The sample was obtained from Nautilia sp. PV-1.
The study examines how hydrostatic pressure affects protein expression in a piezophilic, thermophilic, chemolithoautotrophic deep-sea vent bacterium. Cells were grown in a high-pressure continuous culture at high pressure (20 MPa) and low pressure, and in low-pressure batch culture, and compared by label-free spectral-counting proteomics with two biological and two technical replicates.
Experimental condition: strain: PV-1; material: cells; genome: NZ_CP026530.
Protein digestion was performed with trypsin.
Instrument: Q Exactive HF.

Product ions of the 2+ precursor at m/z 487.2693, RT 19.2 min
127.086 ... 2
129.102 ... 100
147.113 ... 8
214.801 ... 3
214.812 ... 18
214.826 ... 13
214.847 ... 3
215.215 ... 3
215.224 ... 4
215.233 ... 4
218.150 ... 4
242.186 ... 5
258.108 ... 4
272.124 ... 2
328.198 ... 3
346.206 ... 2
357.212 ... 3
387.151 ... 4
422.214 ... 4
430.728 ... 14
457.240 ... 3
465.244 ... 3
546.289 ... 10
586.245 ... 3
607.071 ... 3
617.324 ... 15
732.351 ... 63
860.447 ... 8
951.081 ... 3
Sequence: LKDAAEQAK
Probability correct: 0.99
Lower-ranked matches: none
Modified residues: none | Molecular formula: C41H72N12O15 | Monoisotopic mass: 972.5240 Da | Mass error: +0.0 ppm | Explained intensity: 81% | Bond coverage: 7 of 8 | Protein match: Chaperone protein DnaK (dnaK, B9L8Z0) | Location: 256-264 | Order taken from the database: A5-E6
Interpreted peaks: y1-18 at 129.102, y1 at 147.113, y2 at 218.150, b2 at 242.186, internal EQ at 258.108, internal AAE at 272.124, y3-18 at 328.198, y3 at 346.206, b3 at 357.212, internal DAAE at 387.151, y8-17^2 at 422.214, y8^2 at 430.728, y4-18 at 457.240, y5 at 546.289, y6 at 617.324, y7 at 732.351, y8 at 860.447